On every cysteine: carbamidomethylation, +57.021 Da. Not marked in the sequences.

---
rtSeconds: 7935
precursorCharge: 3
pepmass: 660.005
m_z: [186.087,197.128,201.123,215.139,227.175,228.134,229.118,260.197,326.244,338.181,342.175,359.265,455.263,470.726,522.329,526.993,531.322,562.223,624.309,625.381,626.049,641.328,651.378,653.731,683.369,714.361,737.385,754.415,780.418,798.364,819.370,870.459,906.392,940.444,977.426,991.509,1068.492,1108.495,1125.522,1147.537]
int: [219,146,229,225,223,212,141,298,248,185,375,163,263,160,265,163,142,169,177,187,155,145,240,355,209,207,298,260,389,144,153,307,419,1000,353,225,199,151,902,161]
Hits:
- INNLLDAVGQCEEYVLK, very strong, 99%
PTMs: only the fixed ones
Chemical formula: C86H140N22O29S
Theoretical neutral mass: 1976.9877 Da
Protein: Protein YAE1 homolog (YAE1, Q9NRH1)
Species: Homo sapiens
Observed mass: 1976.993 Da
Order taken from the database: I1-N2, L5-D6, L16-K17
Ions assigned: 260.197 -> y(2)+, 359.265 -> y(3)+, 522.329 -> y(4)+, 651.378 -> y(5)+, 780.418 -> y(6)+, 940.444 -> y(7)+, 470.726 -> y(7)++, 1068.492 -> y(8)+, 1125.522 -> y(9)+, 228.134 -> b(2)+, 342.175 -> b(3)+, 455.263 -> b(4)+, 683.369 -> b(6)+, 754.415 -> b(7)+, 1108.495 -> y(9)-NH3+, 737.385 -> b(7)-NH3+, 186.087 -> int(GQ), 201.123 -> int(LD-CO), 227.175 -> int(LL), 229.118 -> int(LD)

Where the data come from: Sample source (organism): Homo sapiens. Peptides were produced with trypsin as the protease. Peptide fragmentation: HCD.